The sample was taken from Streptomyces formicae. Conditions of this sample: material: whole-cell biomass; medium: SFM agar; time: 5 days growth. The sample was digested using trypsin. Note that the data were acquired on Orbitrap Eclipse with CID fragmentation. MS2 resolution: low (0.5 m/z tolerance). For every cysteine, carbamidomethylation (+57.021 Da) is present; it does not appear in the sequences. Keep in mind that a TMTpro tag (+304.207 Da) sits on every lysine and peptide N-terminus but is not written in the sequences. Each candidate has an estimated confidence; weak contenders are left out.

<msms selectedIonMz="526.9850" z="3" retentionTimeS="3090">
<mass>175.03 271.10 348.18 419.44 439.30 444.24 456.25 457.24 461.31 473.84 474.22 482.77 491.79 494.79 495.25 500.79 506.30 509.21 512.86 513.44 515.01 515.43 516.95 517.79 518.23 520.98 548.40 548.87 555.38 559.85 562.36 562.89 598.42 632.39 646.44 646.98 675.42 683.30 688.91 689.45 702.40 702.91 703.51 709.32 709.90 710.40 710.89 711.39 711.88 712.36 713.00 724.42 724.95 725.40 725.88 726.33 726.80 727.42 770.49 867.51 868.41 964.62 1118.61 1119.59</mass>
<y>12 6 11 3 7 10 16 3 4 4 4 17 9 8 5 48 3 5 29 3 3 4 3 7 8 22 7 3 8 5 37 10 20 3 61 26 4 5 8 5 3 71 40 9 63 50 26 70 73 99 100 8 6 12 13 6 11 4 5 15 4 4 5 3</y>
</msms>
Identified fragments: 175.03 -> y1; 439.30 -> y4-NH3; 456.25 -> y4; 457.24 -> y4 M+1; 461.31 -> b1; 482.77 -> y9²⁺; 512.86 -> b7²⁺; 520.98 -> precursor-H2O³⁺; 555.38 -> y5; 559.85 -> y11²⁺; 562.36 -> b8²⁺; 598.42 -> b3-NH3; 646.44 -> b10²⁺; 683.30 -> y6; 702.91 -> b11²⁺; 712.36 -> b4; 770.49 -> y7; 867.51 -> y8; 868.41 -> y8 M+1; 964.62 -> y9; 1118.61 -> y11; 1119.59 -> y11 M+1
Candidate: RPGPPSQVPALR
Confidence: high, 99%
Modifications: only the fixed ones
Molecular formula: C64[13C]7H120N20[15N]2O18
Precursor mass error: +0.3 ppm
Share of listed intensity explained: 39%
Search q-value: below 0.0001
Source protein: Transcriptional regulator, SARP family (KY5_2827, A0A291Q8N1)
Residues: 135-146
Taxon: Streptomyces formicae
Measured neutral mass: 1577.933 Da
Residues whose order the peaks leave open: P2-G3, P9-A10